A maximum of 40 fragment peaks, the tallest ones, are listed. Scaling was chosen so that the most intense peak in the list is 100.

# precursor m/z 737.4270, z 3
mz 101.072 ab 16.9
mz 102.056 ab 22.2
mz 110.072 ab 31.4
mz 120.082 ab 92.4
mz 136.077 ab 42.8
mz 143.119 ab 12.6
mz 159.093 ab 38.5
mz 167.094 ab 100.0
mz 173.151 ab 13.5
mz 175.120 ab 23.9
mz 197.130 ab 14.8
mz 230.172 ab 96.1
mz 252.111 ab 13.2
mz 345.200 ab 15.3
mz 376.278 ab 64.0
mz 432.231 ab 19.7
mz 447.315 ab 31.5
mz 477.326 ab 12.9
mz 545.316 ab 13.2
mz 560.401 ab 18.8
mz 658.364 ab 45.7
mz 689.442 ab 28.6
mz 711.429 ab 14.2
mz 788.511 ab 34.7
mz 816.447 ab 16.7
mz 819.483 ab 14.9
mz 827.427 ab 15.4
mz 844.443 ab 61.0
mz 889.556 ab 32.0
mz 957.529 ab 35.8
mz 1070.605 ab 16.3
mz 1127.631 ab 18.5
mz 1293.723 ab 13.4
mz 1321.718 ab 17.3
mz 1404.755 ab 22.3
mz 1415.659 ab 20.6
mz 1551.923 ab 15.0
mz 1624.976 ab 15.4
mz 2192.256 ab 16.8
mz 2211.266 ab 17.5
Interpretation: [+229.1629]-DIEAWLIGH[+57.0215]TVELAK[+229.1629]
Posterior probability: 0.90
PTMs: a TMT 6/10/11-plex tag on the N-terminus, carbamidomethylation on H9 and a TMT 6/10/11-plex tag on K15
Elemental formula: C96[13C]8H166N22[15N]2O28
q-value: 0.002
Source protein: Glutamine amidotransferase (H16_A1917, Q0KAF3)
Neutral mass: 2209.259 Da
Residues the ladder does not order: I2-A4
Identified fragments: {"230.17": "whole tag", "376.28": "y1", "844.44": "b5", "658.36": "b4", "159.09": "imm(W)", "957.53": "b6", "788.51": "y5", "889.56": "y6", "447.32": "y2", "110.07": "imm(H)", "689.44": "y4", "1404.76": "b10-H2O", "102.06": "imm(E)", "560.40": "y3", "1127.63": "b8", "1321.72": "b9", "816.45": "a5", "1070.61": "b7", "345.20": "b1", "1293.72": "a9", "252.11": "int. GH[+57.0215]"}

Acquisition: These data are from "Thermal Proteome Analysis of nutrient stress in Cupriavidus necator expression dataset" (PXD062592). Species of origin: Cupriavidus necator H16. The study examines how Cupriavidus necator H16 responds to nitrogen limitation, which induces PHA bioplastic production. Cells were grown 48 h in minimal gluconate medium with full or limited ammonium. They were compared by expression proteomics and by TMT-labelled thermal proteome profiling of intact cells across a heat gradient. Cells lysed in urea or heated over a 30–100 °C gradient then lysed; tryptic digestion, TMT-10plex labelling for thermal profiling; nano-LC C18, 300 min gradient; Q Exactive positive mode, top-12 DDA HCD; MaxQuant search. The sample: strain: H16; material: cells. Enzymatic digestion was performed using trypsin. The instrument used was Q Exactive. The peak lists were processed by MaxQuant, which moves fragments of known charge to their 1+ m/z.